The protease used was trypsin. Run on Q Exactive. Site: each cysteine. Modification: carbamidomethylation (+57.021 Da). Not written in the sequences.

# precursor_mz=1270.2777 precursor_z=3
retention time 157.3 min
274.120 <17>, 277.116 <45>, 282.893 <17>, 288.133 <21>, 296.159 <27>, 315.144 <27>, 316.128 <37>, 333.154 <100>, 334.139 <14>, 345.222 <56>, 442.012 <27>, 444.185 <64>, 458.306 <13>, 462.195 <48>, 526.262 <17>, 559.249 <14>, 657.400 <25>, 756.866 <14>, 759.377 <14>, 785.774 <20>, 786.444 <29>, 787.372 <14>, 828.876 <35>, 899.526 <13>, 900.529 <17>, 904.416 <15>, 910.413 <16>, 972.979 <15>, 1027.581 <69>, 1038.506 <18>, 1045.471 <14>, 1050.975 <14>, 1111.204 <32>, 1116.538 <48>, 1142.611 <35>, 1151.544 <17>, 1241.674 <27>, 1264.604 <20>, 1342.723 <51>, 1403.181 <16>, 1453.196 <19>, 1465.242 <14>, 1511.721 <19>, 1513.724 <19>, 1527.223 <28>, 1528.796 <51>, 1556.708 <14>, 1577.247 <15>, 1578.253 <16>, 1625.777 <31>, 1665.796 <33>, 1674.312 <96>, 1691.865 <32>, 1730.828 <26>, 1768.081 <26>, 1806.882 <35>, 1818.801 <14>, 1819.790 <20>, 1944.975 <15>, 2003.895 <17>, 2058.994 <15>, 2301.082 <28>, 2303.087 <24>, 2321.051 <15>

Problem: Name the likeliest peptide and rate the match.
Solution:
  QGFEPPTFTGWFLGWNHDYWTVDQLEQAIGRL (confident)

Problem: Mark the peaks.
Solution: 277.116 internal FE, 288.133 internal WT, 296.159 internal PPT, 315.144 b3-H2O+, 316.128 b3-NH3+, 333.154 b3+, 334.139 internal GFE, 345.222 y3+, 444.185 b4-H2O+, 458.306 y4+, 462.195 b4+, 559.249 b5+, 657.400 y6+, 786.444 y7+, 899.526 y8+, 904.416 b8+, 1027.581 y9+, 1142.611 y10+, 1241.674 y11+, 1264.604 p-NH3+++, 1342.723 y12+, 1453.196 y24++, 1528.796 y13+, 1577.247 y26++, 1625.777 y27++, 1665.796 y28-NH3++, 1674.312 y28++, 1691.865 y14+, 1806.882 y15+, 2301.082 y19+

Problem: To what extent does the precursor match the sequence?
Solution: Calculated m/z 1270.2776 implies an error of +0.1 ppm.

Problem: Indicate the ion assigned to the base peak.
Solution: The signal at m/z 333.154 corresponds to b3+, namely the first 3 residues (QGF), charge 1+.

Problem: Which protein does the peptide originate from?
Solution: Gelsolin (GSN, A0A671U3D8), residues 753 to 784.